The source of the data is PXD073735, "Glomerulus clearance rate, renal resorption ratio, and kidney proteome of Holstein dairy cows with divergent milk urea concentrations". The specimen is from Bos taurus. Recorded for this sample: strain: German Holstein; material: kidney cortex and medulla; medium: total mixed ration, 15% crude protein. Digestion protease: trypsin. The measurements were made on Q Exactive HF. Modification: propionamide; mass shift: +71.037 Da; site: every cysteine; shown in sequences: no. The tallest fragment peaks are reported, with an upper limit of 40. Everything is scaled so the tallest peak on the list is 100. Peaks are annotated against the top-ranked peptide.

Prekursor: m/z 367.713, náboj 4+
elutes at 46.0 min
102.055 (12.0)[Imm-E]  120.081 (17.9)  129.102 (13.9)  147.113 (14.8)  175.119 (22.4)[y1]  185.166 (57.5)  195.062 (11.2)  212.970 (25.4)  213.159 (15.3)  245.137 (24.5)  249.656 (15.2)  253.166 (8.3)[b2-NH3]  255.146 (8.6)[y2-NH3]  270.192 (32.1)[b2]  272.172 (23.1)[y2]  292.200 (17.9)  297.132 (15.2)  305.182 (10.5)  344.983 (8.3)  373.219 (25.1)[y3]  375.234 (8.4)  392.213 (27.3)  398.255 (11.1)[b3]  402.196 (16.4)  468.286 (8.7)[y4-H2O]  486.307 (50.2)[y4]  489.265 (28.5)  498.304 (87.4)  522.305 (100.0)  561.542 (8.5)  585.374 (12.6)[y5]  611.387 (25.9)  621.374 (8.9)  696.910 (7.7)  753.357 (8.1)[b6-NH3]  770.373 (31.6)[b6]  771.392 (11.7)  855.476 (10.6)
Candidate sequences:
1. RLQEENLVITPR | 99%
Mods: none
Elemental formula: C63H110N20O20
Intensity explained: 30%
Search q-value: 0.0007
From protein: Villin-1 (VIL1, Q3SZP7)
Taxon: Bos taurus
Neutral mass: 1466.823 Da
Another precursor seems to contribute: LRLDLPSGTK/3 at m/z 367.22, with y1 147.11, y3 305.18, y4 392.21, y5 489.27, b4 498.30, b5 611.39